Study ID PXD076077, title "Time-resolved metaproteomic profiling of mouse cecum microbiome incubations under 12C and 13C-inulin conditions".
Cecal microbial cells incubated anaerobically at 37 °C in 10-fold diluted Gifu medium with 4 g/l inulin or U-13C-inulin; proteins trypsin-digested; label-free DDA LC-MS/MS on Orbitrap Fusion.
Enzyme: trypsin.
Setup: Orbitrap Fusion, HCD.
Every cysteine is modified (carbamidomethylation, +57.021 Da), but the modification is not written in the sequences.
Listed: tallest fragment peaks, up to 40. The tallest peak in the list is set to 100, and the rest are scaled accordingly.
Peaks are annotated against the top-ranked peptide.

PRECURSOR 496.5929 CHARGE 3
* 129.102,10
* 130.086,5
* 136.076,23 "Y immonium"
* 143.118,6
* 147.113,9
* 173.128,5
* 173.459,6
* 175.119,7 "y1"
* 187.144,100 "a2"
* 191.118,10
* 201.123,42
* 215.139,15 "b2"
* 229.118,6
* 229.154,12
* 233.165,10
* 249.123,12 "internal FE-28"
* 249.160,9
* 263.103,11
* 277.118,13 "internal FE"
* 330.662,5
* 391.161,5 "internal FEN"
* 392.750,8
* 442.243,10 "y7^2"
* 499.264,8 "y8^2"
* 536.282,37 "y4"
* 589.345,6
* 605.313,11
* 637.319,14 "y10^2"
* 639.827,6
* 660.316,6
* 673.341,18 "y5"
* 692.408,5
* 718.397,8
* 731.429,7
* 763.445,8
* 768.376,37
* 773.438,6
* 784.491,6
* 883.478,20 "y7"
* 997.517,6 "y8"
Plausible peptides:
  TIFENPLHPYTR [0.99]
Elemental formula: C69H102N18O19
Monoisotopic mass: 1486.7569 Da
Mass error: +0.0 ppm
Backbone bonds with an ion: 6 of 11
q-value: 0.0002
Neutral mass: 1486.757 Da
Residues whose order the peaks leave open: T1-I2, F3-E4, P6-L7, P9-T11